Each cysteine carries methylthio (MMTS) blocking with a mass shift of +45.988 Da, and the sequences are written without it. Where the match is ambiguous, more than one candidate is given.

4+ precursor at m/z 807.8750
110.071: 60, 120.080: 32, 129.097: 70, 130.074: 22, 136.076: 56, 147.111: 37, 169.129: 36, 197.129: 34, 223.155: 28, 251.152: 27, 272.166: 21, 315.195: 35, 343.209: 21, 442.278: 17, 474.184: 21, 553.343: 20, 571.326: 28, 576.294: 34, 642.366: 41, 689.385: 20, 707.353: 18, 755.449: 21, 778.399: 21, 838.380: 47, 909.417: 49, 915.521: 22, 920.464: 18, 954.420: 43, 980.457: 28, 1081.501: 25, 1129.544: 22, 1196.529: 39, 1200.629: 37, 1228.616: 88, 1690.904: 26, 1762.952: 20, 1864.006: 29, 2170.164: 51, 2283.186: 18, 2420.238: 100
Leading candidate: GYVYTAGKCGLVPVMAENYDAAACLSSSPAK (tentative)
Explained peaks: y1 147.111, y6 576.294, y7 689.385, y8 838.380, y9 909.417, y10 980.457, imm(Y) 136.076

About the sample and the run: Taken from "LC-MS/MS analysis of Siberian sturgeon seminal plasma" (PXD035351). The origin of the sample is Acipenser baerii. The sample: material: seminal plasma; treatment: LH-RH injection. Digestion was done with trypsin. Spectrometer: Orbitrap Exploris 480.